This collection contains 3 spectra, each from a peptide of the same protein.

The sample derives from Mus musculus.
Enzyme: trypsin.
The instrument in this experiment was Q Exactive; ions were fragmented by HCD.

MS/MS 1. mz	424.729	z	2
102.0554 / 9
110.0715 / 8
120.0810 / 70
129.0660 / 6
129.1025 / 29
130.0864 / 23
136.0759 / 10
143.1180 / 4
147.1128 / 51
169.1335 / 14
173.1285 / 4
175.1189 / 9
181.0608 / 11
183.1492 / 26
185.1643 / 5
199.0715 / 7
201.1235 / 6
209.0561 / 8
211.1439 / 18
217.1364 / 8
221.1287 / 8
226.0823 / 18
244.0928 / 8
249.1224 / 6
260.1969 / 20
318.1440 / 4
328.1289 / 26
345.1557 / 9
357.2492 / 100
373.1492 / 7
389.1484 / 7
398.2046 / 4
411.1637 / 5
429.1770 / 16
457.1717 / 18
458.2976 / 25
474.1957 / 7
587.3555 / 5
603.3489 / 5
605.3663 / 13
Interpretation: ENFTPLK (confidence 0.99)
Matched peaks: y1 = 147.1128; y2 = 260.1969; y3 = 357.2492; y4 = 458.2976; y5 = 605.3663; b2 = 244.0928; y1-H2O = 129.1025; y1-NH3 = 130.0864; y5-H2O = 587.3555; b2-H2O = 226.0823; b3-H2O = 373.1492; b4-H2O = 474.1957; a1 = 102.0554; internal PL-CO = 183.1492; internal PL = 211.1439; internal FT-CO = 221.1287; internal FT = 249.1224; imm F = 120.0810

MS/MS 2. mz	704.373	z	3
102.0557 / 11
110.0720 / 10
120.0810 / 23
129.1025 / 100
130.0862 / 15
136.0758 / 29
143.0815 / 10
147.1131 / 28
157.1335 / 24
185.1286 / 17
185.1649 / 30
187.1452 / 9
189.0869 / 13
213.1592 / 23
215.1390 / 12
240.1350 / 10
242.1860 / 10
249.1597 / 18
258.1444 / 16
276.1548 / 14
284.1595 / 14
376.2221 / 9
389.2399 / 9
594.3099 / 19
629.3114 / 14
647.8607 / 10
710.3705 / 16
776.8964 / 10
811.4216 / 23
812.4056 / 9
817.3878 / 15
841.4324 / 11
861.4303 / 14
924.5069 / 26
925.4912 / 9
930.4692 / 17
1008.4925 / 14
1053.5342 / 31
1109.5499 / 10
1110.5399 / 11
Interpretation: STLKEEEIKEITSSFLEK (confidence 0.99)
Matched peaks: y1 = 147.1131; y2 = 276.1548; y3 = 389.2399; y6 = 710.3705; y7 = 811.4216; y8 = 924.5069; y9 = 1053.5342; y11 2+ = 647.8607; y13 2+ = 776.8964; y14 2+ = 841.4324; b2 = 189.0869; b7 = 817.3878; b8 = 930.4692; b10 2+ = 594.3099; y1-H2O = 129.1025; y1-NH3 = 130.0862; y2-H2O = 258.1444; b3-H2O = 284.1595; internal TL-CO = 187.1452; internal TL = 215.1390; internal LK = 242.1860; imm E = 102.0557; imm F = 120.0810

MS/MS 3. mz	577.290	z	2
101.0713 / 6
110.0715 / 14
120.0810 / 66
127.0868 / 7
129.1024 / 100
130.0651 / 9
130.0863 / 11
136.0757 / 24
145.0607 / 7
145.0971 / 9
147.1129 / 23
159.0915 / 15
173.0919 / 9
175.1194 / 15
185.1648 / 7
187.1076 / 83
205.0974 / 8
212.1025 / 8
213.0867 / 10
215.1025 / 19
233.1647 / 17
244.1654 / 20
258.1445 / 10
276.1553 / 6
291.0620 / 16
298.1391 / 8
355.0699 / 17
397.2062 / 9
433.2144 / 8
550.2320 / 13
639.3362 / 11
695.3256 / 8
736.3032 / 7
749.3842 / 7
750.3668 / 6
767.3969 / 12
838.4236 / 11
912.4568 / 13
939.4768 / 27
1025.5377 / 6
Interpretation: DVTAQLESYK (confidence 0.99)
Matched peaks: y1 = 147.1129; y3 = 397.2062; y5 = 639.3362; y6 = 767.3969; y7 = 838.4236; y8 = 939.4768; b2 = 215.1025; y1-H2O = 129.1024; y1-NH3 = 130.0863; y6-H2O = 749.3842; y6-NH3 = 750.3668; b3-H2O = 298.1391; a2 = 187.1076; imm Q = 101.0713; imm Y = 136.0757

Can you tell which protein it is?
Hyaluronan mediated motility receptor (Hmmr, Q00547).

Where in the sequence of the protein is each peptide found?
DVTAQLESYK (538-547), STLKEEEIKEITSSFLEK (603-620), ENFTPLK (781-787).

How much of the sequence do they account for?
35 of its 794 residues (4%).